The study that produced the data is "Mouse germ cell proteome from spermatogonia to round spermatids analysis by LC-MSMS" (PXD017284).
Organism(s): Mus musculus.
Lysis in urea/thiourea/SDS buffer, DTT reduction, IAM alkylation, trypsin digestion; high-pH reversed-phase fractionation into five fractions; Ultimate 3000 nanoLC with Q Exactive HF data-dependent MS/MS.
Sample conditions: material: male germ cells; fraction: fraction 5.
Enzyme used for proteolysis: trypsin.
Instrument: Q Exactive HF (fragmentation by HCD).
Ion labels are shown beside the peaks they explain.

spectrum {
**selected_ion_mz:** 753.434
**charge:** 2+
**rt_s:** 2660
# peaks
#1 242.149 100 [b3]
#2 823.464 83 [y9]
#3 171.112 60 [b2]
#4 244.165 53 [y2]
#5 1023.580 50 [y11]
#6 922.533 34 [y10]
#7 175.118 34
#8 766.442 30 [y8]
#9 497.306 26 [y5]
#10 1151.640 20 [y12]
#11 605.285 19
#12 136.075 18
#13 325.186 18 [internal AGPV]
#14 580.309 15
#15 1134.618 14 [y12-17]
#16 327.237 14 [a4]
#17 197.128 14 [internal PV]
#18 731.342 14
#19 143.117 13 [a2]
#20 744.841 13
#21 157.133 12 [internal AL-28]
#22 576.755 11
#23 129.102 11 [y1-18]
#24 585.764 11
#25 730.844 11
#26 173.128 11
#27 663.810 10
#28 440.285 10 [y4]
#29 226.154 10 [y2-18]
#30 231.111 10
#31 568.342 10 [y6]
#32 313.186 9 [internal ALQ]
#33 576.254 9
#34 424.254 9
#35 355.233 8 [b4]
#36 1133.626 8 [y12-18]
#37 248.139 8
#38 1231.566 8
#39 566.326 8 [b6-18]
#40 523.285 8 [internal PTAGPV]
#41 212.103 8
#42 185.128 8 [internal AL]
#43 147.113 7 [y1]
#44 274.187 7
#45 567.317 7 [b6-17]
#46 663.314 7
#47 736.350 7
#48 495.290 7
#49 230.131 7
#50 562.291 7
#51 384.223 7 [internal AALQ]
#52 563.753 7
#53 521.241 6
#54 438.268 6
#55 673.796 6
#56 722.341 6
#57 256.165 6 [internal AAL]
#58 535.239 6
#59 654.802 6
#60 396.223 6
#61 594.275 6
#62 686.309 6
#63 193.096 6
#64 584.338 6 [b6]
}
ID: VAALQTVGPTAGPVPK
Certainty: 0.99
Formula: C68H116N18O20; Calculated monoisotopic mass: 1504.8613 Da; Bonds covered: 12 of 15; Protein: Uncharacterized protein KIAA2013 (Kiaa2013, Q91X21); Residues: 215-230; Order not shown by the fragments: V1-A2, P9-T10, P13-V14